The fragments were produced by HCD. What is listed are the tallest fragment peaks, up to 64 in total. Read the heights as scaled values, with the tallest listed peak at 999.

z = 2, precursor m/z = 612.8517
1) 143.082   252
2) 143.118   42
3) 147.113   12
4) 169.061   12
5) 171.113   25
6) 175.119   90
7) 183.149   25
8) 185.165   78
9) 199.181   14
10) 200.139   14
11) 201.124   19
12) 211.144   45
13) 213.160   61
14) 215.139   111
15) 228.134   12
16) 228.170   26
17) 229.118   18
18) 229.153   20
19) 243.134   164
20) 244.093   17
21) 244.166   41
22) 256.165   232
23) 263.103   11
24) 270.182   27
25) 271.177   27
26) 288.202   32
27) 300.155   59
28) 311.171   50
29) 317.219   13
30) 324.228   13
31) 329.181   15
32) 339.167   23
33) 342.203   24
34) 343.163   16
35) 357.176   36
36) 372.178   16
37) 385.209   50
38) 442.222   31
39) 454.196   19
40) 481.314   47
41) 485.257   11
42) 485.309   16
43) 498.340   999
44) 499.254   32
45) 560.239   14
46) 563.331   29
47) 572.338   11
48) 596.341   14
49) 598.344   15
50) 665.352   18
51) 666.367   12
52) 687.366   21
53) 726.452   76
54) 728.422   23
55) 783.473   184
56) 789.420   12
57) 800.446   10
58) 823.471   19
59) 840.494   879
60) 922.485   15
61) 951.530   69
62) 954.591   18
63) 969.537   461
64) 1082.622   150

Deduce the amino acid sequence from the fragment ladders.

With m/z 612.8517 and charge 2+, the precursor has a neutral mass of 1223.689 Da.

Series: y; read from: C-terminus; start: water plus a proton (19.018):
y1 175.119: +156.101 = R
y2 288.202: +113.083 = L/I
y4 498.340: +210.138 = possibly L/I + P (order not shown)
y6 726.452: +228.112 = possibly D + L/I, or E + V, or M + P (order not shown)
y7 783.473: +57.021 = G
y8 840.494: +57.021 = G
y9 969.537: +129.043 = E
y10 1082.622: +113.085 = L/I
Difference between MH+ and the last y ion: 142.07 = tentatively A + A

We read the b series from the N-terminus, starting from a proton (1.007):
b(n) 143.082: +142.075 = tentatively A + A
b(n) 256.165: +113.083 = L/I
b(n) 385.209: +129.044 = E
b(n) 499.254: +114.045 = tentatively N, or G + G

Result: [142.075]LEGG[228.112][210.138]LR, incomplete where a mass is shown. Any L could be I.

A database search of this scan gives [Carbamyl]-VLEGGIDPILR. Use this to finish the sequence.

[Carbamyl]-V weighs 142.074, for the gap of 142.075.
ID weighs 228.111, for the gap of 228.112.
PI weighs 210.137, for the gap of 210.138.
Total: 1223.687 Da calculated, 1223.689 Da from the precursor.

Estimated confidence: confident
Explained peaks: 175.119 [y1] | 288.202 [y2] | 498.340 [y4] | 726.452 [y6] | 783.473 [y7] | 840.494 [y8] | 969.537 [y9] | 1082.622 [y10] | 143.082 [b1] | 256.165 [b2] | 385.209 [b3] | 499.254 [b5] | 271.177 [y2-NH3] | 481.314 [y4-NH3] | 596.341 [y5-NH3] | 823.471 [y8-NH3] | 951.530 [y9-H2O] | 228.170 [a2] | 143.118 [GI-CO internal] | 171.113 [GI internal] | 183.149 [PI-CO internal] | 201.124 [ID-CO internal] | 211.144 [PI internal] | 215.139 [LE-CO internal] | 228.134 [GGI internal] | 229.118 [ID internal] | 243.134 [LE internal] | 244.093 [EGG internal] | 300.155 [LEG internal] | 324.228 [PIL internal] | 343.163 [GGID internal] | 357.176 [LEGG internal]